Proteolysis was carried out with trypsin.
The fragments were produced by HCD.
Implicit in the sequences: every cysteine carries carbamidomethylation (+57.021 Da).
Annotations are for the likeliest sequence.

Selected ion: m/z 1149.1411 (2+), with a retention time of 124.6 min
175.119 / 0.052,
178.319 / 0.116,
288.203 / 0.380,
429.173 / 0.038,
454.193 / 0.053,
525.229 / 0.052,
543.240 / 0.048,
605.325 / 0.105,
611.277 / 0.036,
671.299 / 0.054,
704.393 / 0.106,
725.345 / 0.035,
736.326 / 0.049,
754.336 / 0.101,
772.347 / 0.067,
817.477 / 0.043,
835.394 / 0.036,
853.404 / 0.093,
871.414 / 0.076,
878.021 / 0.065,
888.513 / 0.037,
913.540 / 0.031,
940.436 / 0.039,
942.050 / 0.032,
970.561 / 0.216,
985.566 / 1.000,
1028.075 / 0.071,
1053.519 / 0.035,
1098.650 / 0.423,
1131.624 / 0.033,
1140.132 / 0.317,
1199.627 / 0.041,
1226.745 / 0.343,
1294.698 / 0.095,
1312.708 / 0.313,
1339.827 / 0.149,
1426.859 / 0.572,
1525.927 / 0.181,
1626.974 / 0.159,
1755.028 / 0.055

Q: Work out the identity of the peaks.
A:
m/z 985.566: y9+
m/z 1426.859: y13+
m/z 1098.650: y10+
m/z 288.203: y2+
m/z 1226.745: y11+
m/z 1140.132: parent-H2O++
m/z 1312.708: b13+
m/z 970.561: y19++
m/z 1525.927: y14+
m/z 1626.974: y15+
m/z 1339.827: y12+
m/z 704.393: y6+
m/z 605.325: y5+
m/z 754.336: b8-H2O+
m/z 1294.698: b13-H2O+
m/z 853.404: b9-H2O+
m/z 871.414: b9+
m/z 1028.075: y20++
m/z 772.347: b8+
m/z 878.021: y16++
m/z 1755.028: y16+
m/z 671.299: b7+
m/z 454.193: b5-H2O+
m/z 175.119: y1+
m/z 525.229: b6-H2O+
m/z 543.240: b6+
m/z 817.477: y7+
m/z 1199.627: b12+
m/z 940.436: b10-H2O+
m/z 888.513: y8+
m/z 1053.519: b11-H2O+
m/z 942.050: y18++
m/z 913.540: y17++

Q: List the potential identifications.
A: EIDGGAQTVSLKLPAIVTTDLR
Confidence: secure, 99%

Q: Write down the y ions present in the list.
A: y1, y2, y5, y6, y7, y8, y9, y10, y11, y12, y13, y14, y15, y16, y17, y18, y19 and y20.

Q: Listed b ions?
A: b6, b7, b8, b9, b12 and b13.

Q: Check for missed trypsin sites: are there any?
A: Yes; the enzyme missed 1, after K12.